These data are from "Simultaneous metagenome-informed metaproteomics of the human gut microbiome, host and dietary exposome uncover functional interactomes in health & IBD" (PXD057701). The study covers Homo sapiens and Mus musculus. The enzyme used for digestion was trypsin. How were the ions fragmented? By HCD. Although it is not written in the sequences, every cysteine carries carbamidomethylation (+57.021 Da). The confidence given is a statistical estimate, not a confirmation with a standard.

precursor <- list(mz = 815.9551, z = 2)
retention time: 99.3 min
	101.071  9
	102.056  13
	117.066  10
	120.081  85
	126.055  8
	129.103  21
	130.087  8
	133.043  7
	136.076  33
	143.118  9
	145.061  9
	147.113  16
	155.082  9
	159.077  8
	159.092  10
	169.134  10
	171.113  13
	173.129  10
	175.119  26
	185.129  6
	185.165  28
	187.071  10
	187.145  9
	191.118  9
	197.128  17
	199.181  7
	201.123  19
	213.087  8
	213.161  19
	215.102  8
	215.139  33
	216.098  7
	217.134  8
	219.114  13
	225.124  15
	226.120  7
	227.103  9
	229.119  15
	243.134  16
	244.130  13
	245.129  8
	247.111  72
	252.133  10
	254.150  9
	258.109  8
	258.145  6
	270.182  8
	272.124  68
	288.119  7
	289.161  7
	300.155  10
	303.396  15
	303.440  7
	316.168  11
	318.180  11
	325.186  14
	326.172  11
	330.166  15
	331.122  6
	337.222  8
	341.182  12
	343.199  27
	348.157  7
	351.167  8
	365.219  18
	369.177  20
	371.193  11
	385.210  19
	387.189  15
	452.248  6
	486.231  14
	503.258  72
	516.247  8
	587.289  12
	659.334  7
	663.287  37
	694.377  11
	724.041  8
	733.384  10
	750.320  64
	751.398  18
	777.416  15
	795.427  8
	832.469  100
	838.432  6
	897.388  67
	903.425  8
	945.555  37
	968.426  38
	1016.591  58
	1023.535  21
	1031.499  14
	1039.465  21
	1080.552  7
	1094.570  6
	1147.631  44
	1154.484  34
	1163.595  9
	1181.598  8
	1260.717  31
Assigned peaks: 175.119 y1, 289.161 y3, 832.469 y8, 945.555 y9, 1016.591 y10, 1147.631 y11, 1260.717 y12, 215.102 b2, 272.124 b3, 371.193 b4, 244.130 a3, 343.199 a4, 270.182 int GVL, 316.168 int LMA, 385.210 int N[+0.9840]GVL, 136.076 immonium Y
Leading candidate: VN[+0.9840]GVLMALPVYLAGGR
Reliability: 0.98
Also possible: -
PTMs: deamidation on N2
Theoretical neutral mass: 1629.8912 Da
Mass error: +2.7 ppm
Intensity explained: 27%
Cleavages seen: 9 of 15
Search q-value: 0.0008